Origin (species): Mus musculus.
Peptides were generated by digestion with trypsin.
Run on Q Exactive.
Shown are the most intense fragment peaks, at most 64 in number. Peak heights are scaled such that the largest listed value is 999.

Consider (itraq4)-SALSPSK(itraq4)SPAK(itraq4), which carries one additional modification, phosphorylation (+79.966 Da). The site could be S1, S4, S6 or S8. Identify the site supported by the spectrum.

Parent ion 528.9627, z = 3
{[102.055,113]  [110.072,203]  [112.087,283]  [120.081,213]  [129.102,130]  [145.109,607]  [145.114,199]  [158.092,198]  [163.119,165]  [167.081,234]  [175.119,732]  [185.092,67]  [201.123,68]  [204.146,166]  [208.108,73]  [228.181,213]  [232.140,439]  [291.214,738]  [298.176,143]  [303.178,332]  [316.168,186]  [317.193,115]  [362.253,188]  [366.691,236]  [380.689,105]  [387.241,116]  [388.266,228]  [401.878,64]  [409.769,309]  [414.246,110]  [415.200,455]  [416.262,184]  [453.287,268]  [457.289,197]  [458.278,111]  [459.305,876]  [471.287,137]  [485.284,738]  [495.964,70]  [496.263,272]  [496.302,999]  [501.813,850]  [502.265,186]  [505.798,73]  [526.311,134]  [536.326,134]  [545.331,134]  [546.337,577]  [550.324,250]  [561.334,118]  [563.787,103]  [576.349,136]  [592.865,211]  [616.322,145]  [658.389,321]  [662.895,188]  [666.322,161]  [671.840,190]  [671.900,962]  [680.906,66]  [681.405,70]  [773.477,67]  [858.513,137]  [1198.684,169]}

For y_6++ at 453.287 and y_7++ at 501.813, S4 gives a match and placement on S6 gives none. Ion(s) b_1 at 232.140, b_2 at 303.178 and b_3 at 416.262: match for S4, no match for S1. Looking at y_5++ at 409.769, y_7++ at 501.813 and y_4 at 546.337, the match is with S4, not with S8. S4 is the modified position, so the peptide reads (itraq4)-SALS(ph)PSK(itraq4)SPAK(itraq4).

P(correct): 99%
Labelled peaks: 145.109 [intact tag] | 167.081 [PS-H2O internal] | 185.092 [PS internal] | 204.146 [a_1] | 232.140 [b_1] | 291.214 [y_1] | 303.178 [b_2] | 362.253 [y_2] | 388.266 [a_3] | 409.769 [y_5++] | 416.262 [b_3] | 453.287 [y_6++] | 457.289 [PSK(itraq4) internal] | 459.305 [y_3] | 471.287 [b_7-H3PO4++] | 485.284 [b_4-H3PO4] | 496.302 [precursor-H3PO4+++] | 501.813 [y_7++] | 536.326 [y_8-H3PO4++] | 546.337 [y_4] | 563.787 [b_8++] | 592.865 [y_9-H3PO4++]